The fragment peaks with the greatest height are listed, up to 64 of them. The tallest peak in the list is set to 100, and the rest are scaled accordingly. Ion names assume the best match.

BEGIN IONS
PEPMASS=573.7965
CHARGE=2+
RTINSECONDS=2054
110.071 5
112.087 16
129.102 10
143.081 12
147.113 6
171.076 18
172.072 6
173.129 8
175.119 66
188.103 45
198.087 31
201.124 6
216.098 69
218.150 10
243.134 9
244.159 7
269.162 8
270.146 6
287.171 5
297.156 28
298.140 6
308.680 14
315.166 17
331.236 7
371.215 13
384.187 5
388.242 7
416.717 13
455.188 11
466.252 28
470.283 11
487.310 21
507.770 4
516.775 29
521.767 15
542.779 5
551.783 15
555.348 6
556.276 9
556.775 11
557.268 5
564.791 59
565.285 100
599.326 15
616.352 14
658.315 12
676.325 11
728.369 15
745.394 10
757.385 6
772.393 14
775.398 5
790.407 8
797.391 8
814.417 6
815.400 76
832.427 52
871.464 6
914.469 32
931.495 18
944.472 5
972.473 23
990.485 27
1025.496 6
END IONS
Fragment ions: y_1 +R = 175.119, y_3 +GR = 388.242, y_4 +V = 487.310, y_5 +E = 616.352, y_5++ = 308.680, y_6 +E = 745.394, y_7 +S = 832.427, y_7++ = 416.717, y_8 +V = 931.495, y_8++ = 466.252, y_9++ +T = 516.775, b_2 +NT = 216.098, b_3 +V = 315.166, b_9 = 972.473, y_3-NH3 = 371.215, y_4-NH3 = 470.283, y_5-NH3 = 599.326, y_6-NH3 = 728.369, y_7-H2O = 814.417, y_7-NH3 = 815.400, y_8-NH3 = 914.469, y_9-H2O++ = 507.770, b_2-H2O = 198.087, b_3-H2O = 297.156, b_3-NH3 = 298.140, b_4-H2O = 384.187, a_2 = 188.103, a_3 = 287.171, precursor-H2O++ = 564.791, precursor-NH3++ = 565.285, int(TV-CO) = 173.129, int(TV) = 201.124, Imm-R-NH3 = 112.087
Best candidate: NTVSEEVGRR - 99%
PTMs: none | Formula: C45H79N17O18 | Precursor mass error: -0.4 ppm | Share of listed intensity explained: 75% | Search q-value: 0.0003 | Neutral mass: 1145.578 Da | Order not fixed by the main ion series: G8-R9

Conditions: For digestion, trypsin was used. Fragmentation was carried out by HCD, with Orbitrap Exploris 480 as the instrument.